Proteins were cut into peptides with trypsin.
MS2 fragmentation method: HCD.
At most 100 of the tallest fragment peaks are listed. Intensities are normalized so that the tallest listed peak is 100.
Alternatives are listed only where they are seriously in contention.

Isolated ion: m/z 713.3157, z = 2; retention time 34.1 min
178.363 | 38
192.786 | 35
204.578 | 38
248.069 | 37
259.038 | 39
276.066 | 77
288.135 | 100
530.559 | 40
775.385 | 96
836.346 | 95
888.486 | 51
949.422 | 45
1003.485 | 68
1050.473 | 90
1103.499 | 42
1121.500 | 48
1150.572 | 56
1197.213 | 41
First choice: DC(+57.02)FDILNNQMR
Est. probability: 90%
Close rivals: n/a
Theoretical neutral mass: 1424.6177 Da
Intensity explained: 37%
Bonds covered: 4 of 10
Stretches of unproven order: D1-C2, L6-R11
Fragment assignments: 775.385 y_6; 276.066 b_2; 1003.485 y_8; 1150.572 y_9; 888.486 y_7; 248.069 a_2